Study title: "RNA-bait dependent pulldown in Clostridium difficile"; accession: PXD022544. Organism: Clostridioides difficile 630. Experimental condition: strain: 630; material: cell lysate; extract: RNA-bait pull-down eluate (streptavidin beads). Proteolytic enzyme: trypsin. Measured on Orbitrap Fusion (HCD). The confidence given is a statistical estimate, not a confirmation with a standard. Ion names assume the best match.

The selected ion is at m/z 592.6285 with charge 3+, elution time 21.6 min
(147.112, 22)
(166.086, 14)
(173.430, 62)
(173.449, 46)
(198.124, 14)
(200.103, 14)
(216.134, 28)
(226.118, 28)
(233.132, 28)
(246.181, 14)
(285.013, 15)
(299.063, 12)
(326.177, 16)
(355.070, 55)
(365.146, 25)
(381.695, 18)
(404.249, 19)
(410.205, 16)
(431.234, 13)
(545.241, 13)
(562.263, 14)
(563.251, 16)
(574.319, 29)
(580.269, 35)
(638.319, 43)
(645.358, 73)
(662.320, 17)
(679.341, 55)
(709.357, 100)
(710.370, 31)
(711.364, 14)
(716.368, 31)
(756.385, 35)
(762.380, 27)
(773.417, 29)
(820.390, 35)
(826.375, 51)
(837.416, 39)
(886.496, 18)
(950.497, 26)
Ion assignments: 147.112 y1 +K | 246.181 y2 +V | 404.249 y4 +SA | 638.319 y6 +SM(ox) | 709.357 y7 +A | 837.416 y8 +Q | 950.497 y9 +I | 216.134 b2 +SK | 580.269 b5 +NSY | 679.341 b6 +V | 826.375 b7 +M(ox) | 574.319 y6-CH4SO | 645.358 y7-CH4SO | 773.417 y8-CH4SO | 820.390 y8-NH3 | 410.205 y8-H2O²⁺ | 886.496 y9-CH4SO | 198.124 b2-H2O | 200.103 b4-H2O²⁺ | 562.263 b5-H2O | 563.251 b5-NH3 | 662.320 b6-NH3 | 762.380 b7-CH4SO | 365.146 NSY internal
Top candidate: SKNSYVM(ox)IQASM(ox)SAVK
ID confidence: very strong
PTMs: oxidation on M7 and oxidation on M12
Molecular formula: C74H126N20O26S2
Theoretical neutral mass: 1774.8594 Da
Precursor error: +2.4 ppm
Matched intensity: 64%
Cleavages seen: 10 of 15
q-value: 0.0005
Taxon: Clostridioides difficile